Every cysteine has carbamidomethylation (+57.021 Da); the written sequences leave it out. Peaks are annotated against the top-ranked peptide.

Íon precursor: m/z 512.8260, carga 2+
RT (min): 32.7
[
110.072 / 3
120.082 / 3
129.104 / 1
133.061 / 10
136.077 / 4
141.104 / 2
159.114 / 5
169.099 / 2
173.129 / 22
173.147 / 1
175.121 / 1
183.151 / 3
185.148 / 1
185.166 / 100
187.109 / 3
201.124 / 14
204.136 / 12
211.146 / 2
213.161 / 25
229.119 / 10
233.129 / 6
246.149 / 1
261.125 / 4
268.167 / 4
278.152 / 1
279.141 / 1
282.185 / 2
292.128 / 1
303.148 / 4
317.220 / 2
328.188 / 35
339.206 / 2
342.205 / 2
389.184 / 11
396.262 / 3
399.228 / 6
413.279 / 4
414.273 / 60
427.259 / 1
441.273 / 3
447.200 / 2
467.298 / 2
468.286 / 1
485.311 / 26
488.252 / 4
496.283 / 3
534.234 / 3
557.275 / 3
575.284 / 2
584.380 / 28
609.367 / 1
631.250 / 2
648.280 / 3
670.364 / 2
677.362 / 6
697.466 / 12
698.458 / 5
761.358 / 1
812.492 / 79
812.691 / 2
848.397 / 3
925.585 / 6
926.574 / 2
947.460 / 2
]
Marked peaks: 129.10 [y1-H2O], 141.10 [AP-CO internal], 169.10 [AP internal], 183.15 [PI-CO internal], 185.17 [a2], 187.11 [y2-NH3], 201.12 [ID-CO internal], 204.14 [y2], 211.15 [PI internal], 213.16 [b2], 229.12 [ID internal], 268.17 [VAP internal], 282.19 [API internal], 317.22 [y3], 328.19 [b3], 339.21 [APIG internal], 342.21 [IDI internal], 396.26 [y4-H2O], 399.23 [DIVA internal], 413.28 [a4], 414.27 [y4], 441.27 [b4], 468.29 [y5-NH3], 485.31 [y5], 584.38 [y6], 697.47 [y7], 812.49 [y8], 925.59 [y9]
Likeliest peptide: VIDIVAPIGK, near certain
Mods: none; Chemical formula: C48H85N11O13; Explained intensity: 77%; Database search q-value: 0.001; Measured neutral mass: 1023.637 Da; Order not fixed by the main ion series: G9-K10

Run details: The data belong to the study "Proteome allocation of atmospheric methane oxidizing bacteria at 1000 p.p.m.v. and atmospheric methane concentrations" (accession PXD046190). Species in the dataset: Methylocystis rosea SV97 and Methylocapsa palsarum. Sample details: strain: MG08; material: cells from filter culture. Proteolysis was carried out with trypsin. Setup: Orbitrap Exploris 480, HCD.